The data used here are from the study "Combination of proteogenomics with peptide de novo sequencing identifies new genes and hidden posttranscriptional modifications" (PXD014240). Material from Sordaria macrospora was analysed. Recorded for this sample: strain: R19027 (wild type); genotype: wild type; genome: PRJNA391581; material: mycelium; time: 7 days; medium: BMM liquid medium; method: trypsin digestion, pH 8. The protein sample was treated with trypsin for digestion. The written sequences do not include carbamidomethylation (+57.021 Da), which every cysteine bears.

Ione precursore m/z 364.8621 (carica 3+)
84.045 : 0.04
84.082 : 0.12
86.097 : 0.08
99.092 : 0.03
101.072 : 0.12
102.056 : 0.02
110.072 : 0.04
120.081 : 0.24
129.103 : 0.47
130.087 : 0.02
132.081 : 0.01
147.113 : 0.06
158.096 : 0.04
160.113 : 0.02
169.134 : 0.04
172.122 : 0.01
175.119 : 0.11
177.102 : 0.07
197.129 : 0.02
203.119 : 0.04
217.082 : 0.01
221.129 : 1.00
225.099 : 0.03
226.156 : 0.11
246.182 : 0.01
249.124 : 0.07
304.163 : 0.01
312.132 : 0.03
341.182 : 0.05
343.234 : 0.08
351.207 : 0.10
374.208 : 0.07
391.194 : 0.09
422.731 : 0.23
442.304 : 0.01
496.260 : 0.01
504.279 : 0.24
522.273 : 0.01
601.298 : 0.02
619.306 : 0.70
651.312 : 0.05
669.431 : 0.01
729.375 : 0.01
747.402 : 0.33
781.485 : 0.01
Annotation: y1 175.119 | y2 304.163 | y3 391.194 | y4 504.279 | y5 619.306 | y6 747.402 | y6^2 374.208 | y7^2 422.731 | y8^2 496.260 | b2 249.124 | y5-H2O 601.298 | a2 221.129 | internal-SE 217.082 | internal-PK 226.156 | internal-PKD 341.182 | E-H2O immonium 84.045 | K-NH3 immonium 84.082 | L/I immonium 86.097 | E immonium 102.056 | F immonium 120.081
Top candidate: TFPKDLSER
Chance of being right: 0.99
Not ruled out: none
Elemental formula: C48H77N13O16 | Precursor mass error: +3.1 ppm | Matched intensity: 72% | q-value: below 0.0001 | Measured neutral mass: 1091.564 Da | Order not fixed by the main ion series: none